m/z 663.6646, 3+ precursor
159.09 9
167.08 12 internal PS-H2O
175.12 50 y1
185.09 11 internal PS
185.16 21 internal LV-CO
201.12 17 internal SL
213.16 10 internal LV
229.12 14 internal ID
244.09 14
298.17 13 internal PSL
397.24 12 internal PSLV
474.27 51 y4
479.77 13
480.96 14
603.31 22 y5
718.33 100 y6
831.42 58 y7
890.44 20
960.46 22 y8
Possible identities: {"FAPSLVIDDAEIDEGLER": "90%"}
Molecular formula: C87H137N21O32
Calculated monoisotopic mass: 1987.9739 Da
Error: -0.9 ppm
Intensity explained: 85%
Cleavages seen: 6 of 17
Protein: Succinylornithine transaminase/acetylornithine aminotransferase (aruC, O30508)
Residues: 378-395

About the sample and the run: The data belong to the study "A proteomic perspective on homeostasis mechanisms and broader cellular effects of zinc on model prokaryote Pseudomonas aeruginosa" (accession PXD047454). The biological material was derived from Pseudomonas aeruginosa PAO1. Digestion was done with trypsin. Acquisition was done on Q Exactive.